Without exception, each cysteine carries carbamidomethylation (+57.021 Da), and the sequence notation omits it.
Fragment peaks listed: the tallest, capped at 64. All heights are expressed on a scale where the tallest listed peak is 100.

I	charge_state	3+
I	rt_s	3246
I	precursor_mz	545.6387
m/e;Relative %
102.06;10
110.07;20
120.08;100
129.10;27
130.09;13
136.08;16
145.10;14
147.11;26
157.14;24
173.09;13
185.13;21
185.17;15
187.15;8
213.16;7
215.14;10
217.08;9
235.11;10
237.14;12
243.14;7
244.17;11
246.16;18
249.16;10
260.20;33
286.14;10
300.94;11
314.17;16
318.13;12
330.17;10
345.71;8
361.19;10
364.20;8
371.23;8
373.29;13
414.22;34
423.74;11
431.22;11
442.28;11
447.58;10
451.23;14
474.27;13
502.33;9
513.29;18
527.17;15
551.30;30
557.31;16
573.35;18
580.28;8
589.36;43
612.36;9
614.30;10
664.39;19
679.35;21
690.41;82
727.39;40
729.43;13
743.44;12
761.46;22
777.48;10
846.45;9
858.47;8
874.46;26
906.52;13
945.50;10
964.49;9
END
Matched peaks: Imm-E (102.06) | Imm-H (110.07) | Imm-F (120.08) | y1-18 (129.10) | y1-17 (130.09) | Imm-Y (136.08) | int. AT-28 (145.10) | y1 (147.11) | int. AT (173.09) | y3^2 (187.15) | int. EI-28 (215.14) | int. SE (217.08) | int. HV (237.14) | int. EI (243.14) | a2 (249.16) | y2 (260.20) | int. VVD (314.17) | int. TSE (318.13) | int. SEI (330.17) | y6^2 (345.71) | b6^2 (364.20) | y3 (373.29) | b3 (414.22) | int. TSEI (431.22) | int. HVVD (451.23) | y4 (502.33) | b4 (513.29) | y5 (589.36) | b5 (612.36) | b12-18^2 (679.35) | y6 (690.41) | b6 (727.39) | y7-18 (743.44) | b7 (874.46) | b8 (945.50)
Possible identities:
- LYHVVDFATSEILK | firm, 99%
Theoretical neutral mass: 1633.8716 Da
Backbone bonds with an ion: 11 of 13
Protein: Aromatic acid exporter family protein (RAK27_08065, A0AAW9K2D0)
Protein's organism: Carnobacterium maltaromaticum

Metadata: Sample details: material: bacterial cells; medium: meat simulation medium; time: exponential growth phase. Proteolysis was carried out with trypsin. Spectra were recorded on Q Exactive HF-X using HCD fragmentation.